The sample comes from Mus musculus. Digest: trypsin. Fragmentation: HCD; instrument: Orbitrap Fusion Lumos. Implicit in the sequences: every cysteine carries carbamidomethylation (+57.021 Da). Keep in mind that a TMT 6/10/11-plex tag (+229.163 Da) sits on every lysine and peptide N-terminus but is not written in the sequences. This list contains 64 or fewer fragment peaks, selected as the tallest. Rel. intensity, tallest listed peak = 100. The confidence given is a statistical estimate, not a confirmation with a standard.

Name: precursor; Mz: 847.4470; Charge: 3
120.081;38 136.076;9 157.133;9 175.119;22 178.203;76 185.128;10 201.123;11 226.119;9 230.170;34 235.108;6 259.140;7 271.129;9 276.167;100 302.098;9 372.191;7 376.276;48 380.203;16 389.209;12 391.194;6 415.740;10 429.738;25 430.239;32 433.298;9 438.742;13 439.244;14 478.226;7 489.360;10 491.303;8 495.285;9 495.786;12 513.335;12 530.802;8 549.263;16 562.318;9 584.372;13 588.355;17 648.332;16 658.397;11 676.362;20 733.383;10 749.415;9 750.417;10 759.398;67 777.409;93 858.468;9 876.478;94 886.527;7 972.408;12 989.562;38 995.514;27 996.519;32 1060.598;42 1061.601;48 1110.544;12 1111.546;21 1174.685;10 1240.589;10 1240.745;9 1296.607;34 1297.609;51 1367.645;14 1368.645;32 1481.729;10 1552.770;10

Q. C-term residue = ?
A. R, arginine.

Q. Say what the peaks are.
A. y_1 +R = 175.12; y_2 +T = 276.17; y_3 +D = 391.19; y_4 +S = 478.23; y_5 +A = 549.26; y_6 +V = 648.33; y_9 +FSI = 995.51; y_10 +D = 1110.54; y_12 +GE = 1296.61; y_13 +A = 1367.65; b_3 +AFN = 562.32; b_5 +GG = 676.36; b_6 +T = 777.41; b_7 +V = 876.48; b_8 +L = 989.56; b_9 +A = 1060.60; y_2-NH3 = 259.14; b_6-H2O = 759.40; b_7-H2O = 858.47; a_6 = 749.42; LA-CO internal = 157.13; LA internal = 185.13; TV internal = 201.12; FS internal = 235.11; GED internal = 302.10; Imm-F = 120.08; intact tag = 230.17; y_9 isotope = 996.52; b_9 isotope = 1061.60; y_12 isotope = 1297.61

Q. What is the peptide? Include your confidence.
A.
1) AFNGGTVLAIAGEDFSIVASDTR (confidence 99%)